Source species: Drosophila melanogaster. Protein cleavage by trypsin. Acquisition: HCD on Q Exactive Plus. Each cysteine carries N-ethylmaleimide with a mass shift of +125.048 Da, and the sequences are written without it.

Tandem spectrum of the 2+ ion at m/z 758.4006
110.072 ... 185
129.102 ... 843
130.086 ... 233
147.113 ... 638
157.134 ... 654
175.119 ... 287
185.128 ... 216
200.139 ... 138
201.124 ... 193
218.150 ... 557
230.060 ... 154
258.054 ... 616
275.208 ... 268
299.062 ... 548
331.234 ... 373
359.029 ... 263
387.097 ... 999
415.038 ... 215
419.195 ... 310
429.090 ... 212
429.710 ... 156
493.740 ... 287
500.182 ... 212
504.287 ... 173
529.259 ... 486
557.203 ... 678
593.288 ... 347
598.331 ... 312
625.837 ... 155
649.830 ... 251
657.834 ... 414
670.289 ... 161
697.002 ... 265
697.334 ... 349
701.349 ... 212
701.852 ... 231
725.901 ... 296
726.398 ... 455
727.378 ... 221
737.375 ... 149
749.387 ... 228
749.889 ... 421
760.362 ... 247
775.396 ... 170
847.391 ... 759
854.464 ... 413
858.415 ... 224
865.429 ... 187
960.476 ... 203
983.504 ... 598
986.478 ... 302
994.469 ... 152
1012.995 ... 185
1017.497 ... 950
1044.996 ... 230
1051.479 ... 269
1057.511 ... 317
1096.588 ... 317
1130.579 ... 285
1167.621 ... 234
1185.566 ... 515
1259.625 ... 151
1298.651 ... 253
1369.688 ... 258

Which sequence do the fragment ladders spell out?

A precursor at m/z 758.4006 with charge 2+ means a neutral mass of 1514.787 Da.

y series, read from the C-terminus, starting from water plus a proton (19.018):
y1 147.113: +128.095 = K
y2 218.150: +71.037 = A
y3 331.234: +113.084 = L/I
MH+ - last y ion: 1184.56 = a gap of unknown composition

b series read N-terminus first; origin at a proton (1.007):
b ion 598.331: +597.324 = a gap of unknown composition
b ion 727.378: +129.047 = E
b ion 858.415: +131.037 = M
b ion 986.478: +128.063 = Q
b ion 1057.511: +71.033 = A
b ion 1185.566: +128.055 = Q
b ion 1298.651: +113.085 = L/I
b ion 1369.688: +71.037 = A
(MH+ - H2O) less the final b ion: 128.10 = K

So far the sequence reads {597.324}EMQAQLAK, with masses in place of the unread parts. L is written for L/I.

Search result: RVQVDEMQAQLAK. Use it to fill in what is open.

Gap 597.324 -> RVQVD (597.323)
Calculated mass 1514.788 Da; observed 1514.787 Da.

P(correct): 0.99
Annotation: y1 +K (147.113); y2 +A (218.150); y3 +L (331.234); b5 (598.331); b6 +E (727.378); b7 +M (858.415); b7^2+ (429.710); b8 +Q (986.478); b8^2+ (493.740); b9 +A (1057.511); b9^2+ (529.259); b10 +Q (1185.566); b10^2+ (593.288); b11 +L (1298.651); b11^2+ (649.830); b12 +A (1369.688); y1-H2O (129.102); y1-NH3 (130.086); y2-H2O (200.139); y2-NH3 (201.124); precursor-NH3^2+ (749.889)
Probable second peptide in the scan: LSM(ox)ALESESYIKK (2+, m/z 757.89): y2 (275.208); b4 (419.195); y7 (854.464); y8 (983.504); y9 (1096.588); y10 (1167.621)